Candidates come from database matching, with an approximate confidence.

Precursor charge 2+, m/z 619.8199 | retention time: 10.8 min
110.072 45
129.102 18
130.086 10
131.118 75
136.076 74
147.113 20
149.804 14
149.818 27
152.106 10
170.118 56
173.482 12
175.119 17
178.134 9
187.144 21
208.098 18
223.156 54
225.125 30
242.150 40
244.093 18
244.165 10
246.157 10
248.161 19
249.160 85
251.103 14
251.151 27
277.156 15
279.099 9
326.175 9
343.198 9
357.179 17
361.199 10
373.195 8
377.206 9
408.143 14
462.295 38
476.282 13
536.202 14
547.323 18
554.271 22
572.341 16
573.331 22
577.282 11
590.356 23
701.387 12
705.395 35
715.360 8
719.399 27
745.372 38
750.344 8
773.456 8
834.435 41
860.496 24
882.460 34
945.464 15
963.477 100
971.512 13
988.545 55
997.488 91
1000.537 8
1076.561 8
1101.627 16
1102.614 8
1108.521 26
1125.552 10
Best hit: LQDYEQK[hydroxyisobutyryl]TK
Match confidence: 90%
Modifications: hydroxyisobutyrylation on K7
Chemical formula: C54H87N13O20
Calculated mass: 1237.6190 Da
Precursor mass error: +5.0 ppm
Matched intensity: 36%
Backbone bonds with an ion: 8 of 8
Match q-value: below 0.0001
Protein match: Ezrin (Ezr, P26040)
Position in protein: 351-359
Species: Mus musculus
Residues whose order the peaks leave open: none
Fragment assignments: 147.113 is y1 +K | 248.161 is y2 +T | 462.295 is y3 +K[hydroxyisobutyryl] | 590.356 is y4 +Q | 719.399 is y5 +E | 882.460 is y6 +Y | 997.488 is y7 +D | 1125.552 is y8 +Q | 242.150 is b2 +LQ | 357.179 is b3 +D | 129.102 is y1-H2O | 130.086 is y1-NH3 | 572.341 is y4-H2O | 573.331 is y4-NH3 | 701.387 is y5-H2O | 1108.521 is y8-NH3 | 554.271 is y8-H2O++ | 225.125 is b2-NH3 | 408.143 is DYE internal | 536.202 is QDYE internal | 136.076 is imm. Y

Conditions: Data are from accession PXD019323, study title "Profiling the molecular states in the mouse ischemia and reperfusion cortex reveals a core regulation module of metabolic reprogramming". The specimen is from Mus musculus. Digestion was done with trypsin. Instrument: Q Exactive Plus (fragmentation by HCD).